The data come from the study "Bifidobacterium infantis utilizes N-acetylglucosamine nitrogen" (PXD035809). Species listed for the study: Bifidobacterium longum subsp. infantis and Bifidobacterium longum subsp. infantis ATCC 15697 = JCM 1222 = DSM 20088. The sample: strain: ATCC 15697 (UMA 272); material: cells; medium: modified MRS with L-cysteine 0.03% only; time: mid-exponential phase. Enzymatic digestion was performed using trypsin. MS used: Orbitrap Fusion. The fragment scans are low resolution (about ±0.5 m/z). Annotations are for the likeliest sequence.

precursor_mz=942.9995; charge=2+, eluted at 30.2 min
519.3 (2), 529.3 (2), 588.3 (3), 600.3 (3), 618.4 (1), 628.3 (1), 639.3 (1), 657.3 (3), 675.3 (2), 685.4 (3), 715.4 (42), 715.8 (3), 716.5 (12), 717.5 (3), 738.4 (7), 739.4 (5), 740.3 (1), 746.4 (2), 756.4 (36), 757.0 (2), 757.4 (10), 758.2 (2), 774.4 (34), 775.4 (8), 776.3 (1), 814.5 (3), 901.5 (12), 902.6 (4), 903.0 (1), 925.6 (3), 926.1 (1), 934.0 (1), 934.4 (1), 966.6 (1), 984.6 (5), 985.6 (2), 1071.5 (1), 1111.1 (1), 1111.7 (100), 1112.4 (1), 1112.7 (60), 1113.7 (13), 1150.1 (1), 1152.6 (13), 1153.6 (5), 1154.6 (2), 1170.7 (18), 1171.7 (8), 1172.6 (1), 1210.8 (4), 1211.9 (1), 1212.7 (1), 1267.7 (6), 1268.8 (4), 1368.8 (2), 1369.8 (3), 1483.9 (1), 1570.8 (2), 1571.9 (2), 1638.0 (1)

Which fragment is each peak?
519.3 → y5
715.4 → y7
814.5 → y8
901.5 → y9
1111.7 → y11
1210.8 → y12
1368.8 → y14
675.3 → b8
774.4 → b9
984.6 → b11
1071.5 → b12
1170.7 → b13
600.3 → b7-H2O
657.3 → b8-H2O
756.4 → b9-H2O
966.6 → b11-H2O
1152.6 → b13-H2O
775.4 → b9 13C
902.6 → y9 13C
985.6 → b11 13C
1153.6 → b13-H2O 13C
1171.7 → b13 13C
1211.9 → y12 13C

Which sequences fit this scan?
GASVSDTGVPISVPVGDVTK
Probability correct: 99%

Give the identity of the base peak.
The ion y11 accounts for m/z 1111.7: the last 11 residues (PISVPVGDVTK), charge 1+.

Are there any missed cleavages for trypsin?
The peptide contains none.

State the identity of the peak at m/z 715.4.
The ion y7 accounts for m/z 715.4: the last 7 residues (PVGDVTK), charge 1+.